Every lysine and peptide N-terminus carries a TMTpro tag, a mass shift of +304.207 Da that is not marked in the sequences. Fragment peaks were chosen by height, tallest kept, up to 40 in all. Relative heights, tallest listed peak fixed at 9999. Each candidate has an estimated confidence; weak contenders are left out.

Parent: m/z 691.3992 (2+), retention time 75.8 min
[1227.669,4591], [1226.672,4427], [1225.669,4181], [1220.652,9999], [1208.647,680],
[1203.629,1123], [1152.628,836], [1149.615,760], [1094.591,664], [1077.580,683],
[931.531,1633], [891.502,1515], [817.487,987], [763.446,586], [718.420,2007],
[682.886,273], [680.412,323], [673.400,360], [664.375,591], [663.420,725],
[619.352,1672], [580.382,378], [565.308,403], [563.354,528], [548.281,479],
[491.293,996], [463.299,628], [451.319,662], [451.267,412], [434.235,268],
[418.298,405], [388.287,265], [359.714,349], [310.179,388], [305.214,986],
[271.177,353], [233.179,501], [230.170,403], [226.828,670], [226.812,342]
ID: WQVVNYIR 0.99
Mods: only the fixed ones
Formula: C59[13C]7H101N15[15N]2O15
Calculated mass: 1380.7839 Da
Mass error: -0.0 ppm
Matched intensity: 30%
Taxon: Bdellovibrio bacteriovorus
Observed mass: 1380.784 Da
Residues whose order the peaks leave open: I7-R8
Peak assignments:
y3+: 451.267
y4+: 565.308
y5+: 664.375
y6+: 763.446
y7+: 891.502
b1+: 491.293
b2+: 619.352
b3+: 718.420
b4+: 817.487
b5+: 931.531
b6+: 1094.591
y2-NH3+: 271.177
y3-NH3+: 434.235
y4-NH3+: 548.281
a1+: 463.299
prec-NH3++: 682.886
cleaved tag: 305.214

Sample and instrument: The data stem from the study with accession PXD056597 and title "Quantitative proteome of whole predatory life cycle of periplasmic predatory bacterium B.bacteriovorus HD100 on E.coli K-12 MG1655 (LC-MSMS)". Source species: Bdellovibrio bacteriovorus HD100. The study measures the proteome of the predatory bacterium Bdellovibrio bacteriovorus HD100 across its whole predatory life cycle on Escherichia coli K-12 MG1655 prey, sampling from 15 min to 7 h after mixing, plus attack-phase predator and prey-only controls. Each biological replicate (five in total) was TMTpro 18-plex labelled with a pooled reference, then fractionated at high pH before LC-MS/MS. Conditions of this sample: strain: HD100 and K-12 MG1655; material: cell pellet; genotype: wild type; medium: Ca/HEPES buffer. Proteolytic enzyme: trypsin. The mass spectrometer used for acquisition was Orbitrap Fusion Lumos.